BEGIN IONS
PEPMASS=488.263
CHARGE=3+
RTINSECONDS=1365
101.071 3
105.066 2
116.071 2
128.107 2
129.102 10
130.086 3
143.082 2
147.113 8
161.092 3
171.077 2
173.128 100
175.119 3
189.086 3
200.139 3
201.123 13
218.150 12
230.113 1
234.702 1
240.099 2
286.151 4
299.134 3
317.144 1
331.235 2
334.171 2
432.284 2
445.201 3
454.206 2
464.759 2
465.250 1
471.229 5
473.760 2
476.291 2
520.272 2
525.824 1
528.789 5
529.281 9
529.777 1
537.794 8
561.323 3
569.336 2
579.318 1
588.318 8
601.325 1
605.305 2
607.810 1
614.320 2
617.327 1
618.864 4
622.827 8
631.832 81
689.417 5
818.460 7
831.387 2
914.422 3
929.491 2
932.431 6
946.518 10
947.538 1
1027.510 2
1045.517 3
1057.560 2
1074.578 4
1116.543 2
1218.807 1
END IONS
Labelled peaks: 101.071 = immonium Q | 129.102 = y1-H2O+ | 130.086 = y1-NH3+ | 147.113 = y1+ | 161.092 = int. ST-CO | 171.077 = int. ST-H2O | 173.128 = a2+ | 189.086 = int. ST | 200.139 = y2-H2O+ | 201.123 = b2+ | 218.150 = y2+ | 230.113 = int. TQ | 299.134 = int. STQ-H2O | 317.144 = int. STQ | 331.235 = y3+ | 432.284 = y4+ | 445.201 = int. STQQ | 464.759 = y8-H2O++ | 465.250 = y8-NH3++ | 473.760 = y8++ | 528.789 = y9-H2O++ | 529.281 = y9-NH3++ | 537.794 = y9++ | 561.323 = y5+ | 588.318 = y10++ | 614.320 = b11-H2O++ | 622.827 = y11-H2O++ | 631.832 = y11++ | 689.417 = y6+ | 818.460 = y7+ | 929.491 = y8-NH3+ | 946.518 = y8+ | 1057.560 = y9-NH3+ | 1074.578 = y9+
Likeliest peptide: SISTQQEKETIAK - near certain, 99%
Molecular formula: C61H107N17O24 | Calculated monoisotopic mass: 1461.7675 Da | Measured neutral mass: 1461.767 Da | Order not fixed by the main ion series: S1-I2

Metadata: The sample was sourced from Homo sapiens. The data were collected using HCD fragmentation.